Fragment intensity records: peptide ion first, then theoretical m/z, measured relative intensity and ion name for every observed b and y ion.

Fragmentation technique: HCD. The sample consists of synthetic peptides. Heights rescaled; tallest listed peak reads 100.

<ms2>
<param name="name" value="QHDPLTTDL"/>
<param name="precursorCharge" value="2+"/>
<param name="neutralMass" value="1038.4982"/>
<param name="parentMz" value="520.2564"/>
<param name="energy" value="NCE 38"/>
<mz>132.102 247.129 266.125 381.152 478.204 591.289 692.336 908.411</mz>
<intensity>100 80 51 83 43 26 10 6</intensity>
<assignment>"y1" "y2" "b2" "b3" "b4" "b5" "b6" "b8"</assignment>
</ms2>

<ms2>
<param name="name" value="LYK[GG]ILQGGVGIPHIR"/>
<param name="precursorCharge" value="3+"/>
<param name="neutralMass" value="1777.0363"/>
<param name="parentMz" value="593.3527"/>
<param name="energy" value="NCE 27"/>
<mz>175.119 261.661 277.155 288.203 346.714 424.759 425.262 437.263 453.269 494.285 517.299 519.293 522.315 543.819 572.330 573.841 630.383 632.377 635.399 692.420 745.928 751.452 791.489 848.510 873.519 905.532 930.541 987.562 1033.590 1086.631 1143.652 1256.736</mz>
<intensity>6 26 6 5 4 2 4 3 7 4 7 18 100 3 4 10 9 9 6 56 4 29 6 7 7 26 3 10 3 4 17 4</intensity>
<assignment>"y1" "y4++" "b2" "y2" "y6++" "y8++" "y3" "b6++" "y9++" "b8++" "y10++" "b3" "y4" "b9++" "b10++" "y11++" "y12++" "b4" "y5" "y6" "b13++" "y13++" "y7" "y8" "b6" "y9" "b7" "b8" "y10" "b9" "b10" "b11"</assignment>
</ms2>

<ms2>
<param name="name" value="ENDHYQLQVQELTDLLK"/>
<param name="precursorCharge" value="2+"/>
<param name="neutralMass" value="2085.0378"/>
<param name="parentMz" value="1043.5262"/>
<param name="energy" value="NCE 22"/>
<mz>147.113 260.197 373.281 488.308 496.179 589.356 659.242 702.440 787.301 831.482 857.389 864.470 900.385 913.931 921.983 959.541 970.473 979.005 1028.443 1058.609 1127.512 1186.668 1255.570 1299.752 1427.810 1497.697 1590.874 1713.771 1826.856</mz>
<intensity>19 30 49 20 47 30 88 26 69 20 35 100 84 29 31 52 53 26 45 54 72 71 20 73 64 25 57 21 19</intensity>
<assignment>"y1" "y2" "y3" "y4" "b4" "y5" "b5" "y6" "b6" "y7" "b14++" "y14++" "b7" "b15++" "y15++" "y8" "b16++" "y16++" "b8" "y9" "b9" "y10" "b10" "y11" "y12" "b12" "y13" "b14" "b15"</assignment>
</ms2>

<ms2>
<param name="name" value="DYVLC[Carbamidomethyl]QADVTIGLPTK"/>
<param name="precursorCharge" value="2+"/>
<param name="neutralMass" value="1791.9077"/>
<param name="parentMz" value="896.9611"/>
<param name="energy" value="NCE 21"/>
<mz>279.098 345.213 378.166 491.250 515.319 708.382 729.451 757.916 943.546 1014.583 1064.472 1142.642 1302.672 1415.756</mz>
<intensity>29 100 57 29 43 29 29 29 29 29 14 29 57 29</intensity>
<assignment>"b2" "y3" "b3" "b4" "y5" "y13++" "y7" "y14++" "y9" "y10" "b9" "y11" "y12" "y13"</assignment>
</ms2>

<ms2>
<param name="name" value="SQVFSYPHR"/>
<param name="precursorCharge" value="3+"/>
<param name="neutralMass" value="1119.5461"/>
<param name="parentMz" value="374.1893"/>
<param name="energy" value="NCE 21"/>
<mz>175.119 205.119 216.098 286.651 312.178 315.166 330.167 403.701 409.231 453.235 462.235 549.267 572.294 659.326 806.394</mz>
<intensity>11 22 75 9 9 9 11 57 100 40 1 3 23 90 19</intensity>
<assignment>"y1" "y3++" "b2" "y4++" "y2" "b3" "y5++" "y6++" "y3" "y7++" "b4" "b5" "y4" "y5" "y6"</assignment>
</ms2>

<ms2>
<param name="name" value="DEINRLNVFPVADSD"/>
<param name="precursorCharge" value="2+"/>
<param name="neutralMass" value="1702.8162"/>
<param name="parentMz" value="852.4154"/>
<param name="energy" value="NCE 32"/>
<mz>134.045 221.077 245.077 336.104 407.141 428.220 477.754 506.209 551.288 599.814 603.262 628.305 741.389 742.381 750.330 855.432 954.500 1101.569 1297.690 1346.670 1368.727 1483.754</mz>
<intensity>4 36 7 5 9 4 7 2 3 5 63 10 6 1 24 18 52 100 15 2 7 5</intensity>
<assignment>"y1" "y2" "b2" "y3" "y4" "b7++" "b8++" "y5" "b9++" "b10++" "y6" "b5" "b6" "b13++" "y7" "b7" "b8" "b9" "b11" "y12" "b12" "b13"</assignment>
</ms2>

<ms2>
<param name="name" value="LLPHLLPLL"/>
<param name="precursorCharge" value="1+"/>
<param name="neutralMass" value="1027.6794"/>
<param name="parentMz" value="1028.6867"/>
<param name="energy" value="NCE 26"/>
<mz>342.239 455.323 461.287 574.371 687.455 705.466 784.508 802.519 897.592 915.603</mz>
<intensity>3 2 33 46 100 1 3 33 8 2</intensity>
<assignment>"y3" "y4" "b4" "b5" "b6" "y6" "b7" "y7" "b8" "y8"</assignment>
</ms2>

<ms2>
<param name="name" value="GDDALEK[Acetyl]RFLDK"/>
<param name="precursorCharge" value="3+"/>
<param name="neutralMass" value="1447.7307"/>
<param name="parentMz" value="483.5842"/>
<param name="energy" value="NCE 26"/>
<mz>147.113 173.056 262.140 288.083 339.700 359.120 375.224 424.753 489.274 522.292 545.816 581.335 638.848 678.393 696.362 848.499 977.541</mz>
<intensity>6 17 5 11 2 3 1 8 27 1 54 44 100 2 3 2 3</intensity>
<assignment>"y1" "b2" "y2" "b3" "y5++" "b4" "y3" "y6++" "y7++" "y4" "y8++" "y9++" "y10++" "y5" "y11++" "y6" "y7"</assignment>
</ms2>

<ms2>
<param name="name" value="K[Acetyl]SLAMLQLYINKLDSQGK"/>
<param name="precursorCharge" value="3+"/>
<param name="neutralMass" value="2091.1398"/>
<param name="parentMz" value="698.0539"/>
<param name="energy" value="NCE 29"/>
<mz>147.113 204.134 258.145 332.193 343.699 371.229 407.728 419.225 442.266 445.241 464.270 501.783 534.252 573.307 583.314 639.856 647.336 686.391 703.886 760.428 775.431 814.449 825.948 861.466 889.474 918.008 927.533 961.524 1002.558 1090.597 1165.621 1278.705 1406.764 1519.848</mz>
<intensity>9 23 66 2 5 49 2 32 18 8 8 7 18 17 14 13 26 10 21 51 14 18 62 100 52 99 11 67 44 2 50 29 12 3</intensity>
<assignment>"y1" "y2" "b2" "y3" "b6++" "b3" "b7++" "y4" "b4" "y8++" "b8++" "y9++" "y5" "b5" "y10++" "y11++" "y6" "b6" "y12++" "y13++" "y7" "b7" "y14++" "y15++" "y8" "y16++" "b8" "y17++" "y9" "b9" "y10" "y11" "y12" "y13"</assignment>
</ms2>

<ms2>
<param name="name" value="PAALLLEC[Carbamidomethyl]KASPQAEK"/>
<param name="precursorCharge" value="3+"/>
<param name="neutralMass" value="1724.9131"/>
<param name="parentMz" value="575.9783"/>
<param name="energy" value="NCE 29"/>
<mz>147.113 169.097 240.134 276.155 286.656 347.193 353.218 429.738 466.302 475.251 509.753 534.299 572.304 574.274 577.816 579.386 630.816 659.336 687.358 690.371 708.429 725.890 730.373 743.900 779.419 814.937 858.468 868.460 1018.499 1147.541 1154.624 1260.625</mz>
<intensity>10 37 31 6 2 7 18 3 18 1 26 3 24 9 3 9 27 22 37 2 7 2 38 34 100 77 12 3 14 11 2 6</intensity>
<assignment>"y1" "b2" "b3" "y2" "y5++" "y3" "b4" "y8++" "b5" "y4" "y9++" "b10++" "y5" "y10++" "b11++" "b6" "y11++" "y6" "y12++" "b13++" "b7" "b14++" "y7" "y13++" "y14++" "y15++" "y8" "b8" "y9" "y10" "b11" "y11"</assignment>
</ms2>

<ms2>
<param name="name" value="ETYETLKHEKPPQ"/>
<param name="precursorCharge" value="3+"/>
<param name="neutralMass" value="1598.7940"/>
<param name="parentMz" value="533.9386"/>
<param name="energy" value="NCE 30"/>
<mz>147.076 231.098 244.129 341.182 368.193 394.161 432.240 469.277 488.782 539.306 598.320 603.828 630.317 678.843 685.359 727.370 735.378 735.883 863.473</mz>
<intensity>34 14 24 67 28 5 15 9 17 86 15 82 4 2 100 7 24 16 3</intensity>
<assignment>"y1" "b2" "y2" "y3" "y6++" "b3" "y7++" "y4" "y8++" "y9++" "y5" "y10++" "b10++" "b11++" "y11++" "b12++" "y6" "y12++" "y7"</assignment>
</ms2>

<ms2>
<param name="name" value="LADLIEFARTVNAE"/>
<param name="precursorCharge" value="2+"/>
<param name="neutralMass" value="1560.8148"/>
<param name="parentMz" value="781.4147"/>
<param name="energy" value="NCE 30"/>
<mz>148.060 185.128 219.098 300.155 333.140 413.239 515.290 526.324 655.366 689.358 760.395 802.435 907.463 1029.573 1036.506 1130.620 1149.590 1229.689 1262.674 1343.732 1377.701 1448.738</mz>
<intensity>10 17 12 100 8 51 2 9 3 22 28 2 45 6 99 8 47 18 7 6 11 3</intensity>
<assignment>"y1" "b2" "y2" "b3" "y3" "b4" "b9++" "b5" "b6" "y6" "y7" "b7" "y8" "b9" "y9" "b10" "y10" "b11" "y11" "b12" "y12" "y13"</assignment>
</ms2>